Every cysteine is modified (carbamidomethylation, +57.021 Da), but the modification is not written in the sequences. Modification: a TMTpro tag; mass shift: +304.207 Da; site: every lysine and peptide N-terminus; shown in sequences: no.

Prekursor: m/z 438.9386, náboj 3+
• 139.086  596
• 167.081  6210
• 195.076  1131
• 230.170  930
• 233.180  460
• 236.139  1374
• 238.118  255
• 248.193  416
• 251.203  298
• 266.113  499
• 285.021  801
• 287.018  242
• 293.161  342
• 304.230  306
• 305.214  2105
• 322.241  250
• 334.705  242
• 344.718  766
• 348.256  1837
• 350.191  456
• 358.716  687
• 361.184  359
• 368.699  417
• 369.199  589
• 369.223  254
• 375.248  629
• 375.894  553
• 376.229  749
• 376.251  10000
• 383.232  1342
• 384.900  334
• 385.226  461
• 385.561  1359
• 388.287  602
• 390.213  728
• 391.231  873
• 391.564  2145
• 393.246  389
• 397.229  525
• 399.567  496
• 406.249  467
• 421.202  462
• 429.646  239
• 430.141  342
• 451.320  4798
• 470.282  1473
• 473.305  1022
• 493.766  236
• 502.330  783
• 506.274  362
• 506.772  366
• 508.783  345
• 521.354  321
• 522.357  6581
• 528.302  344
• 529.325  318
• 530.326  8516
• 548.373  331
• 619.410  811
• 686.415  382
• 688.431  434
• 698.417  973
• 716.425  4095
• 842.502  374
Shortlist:
- APGPS[-18.0106]PAK (strong)
Modifications: dehydration on S5; Share of listed intensity explained: 61%; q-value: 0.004; Source protein: Ubiquitin carboxyl-terminal hydrolase 42 (USP42, Q9H9J4); Taxon: Homo sapiens; Measured neutral mass: 1313.794 Da; Order not shown by the fragments: none
Peaks accounted for: 139.086: PS[-18.0106]-CO internal, 167.081: PS[-18.0106] internal, 238.118: S[-18.0106]PA internal, 305.214: whole tag, 344.718: y4++, 348.256: a1, 376.251: b1, 393.246: y5++, 451.320: y1, 470.282: y7++, 473.305: b2, 502.330: a3, 522.357: y2, 530.326: b3, 619.410: y3, 688.431: y4, 842.502: y6

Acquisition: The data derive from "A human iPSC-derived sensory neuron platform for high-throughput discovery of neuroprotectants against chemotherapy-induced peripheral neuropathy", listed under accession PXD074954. The biological source of the sample is Homo sapiens. Recorded for this sample: run type: fraction series; extract: Fe-NTA phosphopeptide enrichment; fraction: 10. Cleaved with trypsin. Which instrument and fragmentation? Orbitrap Ascend and HCD.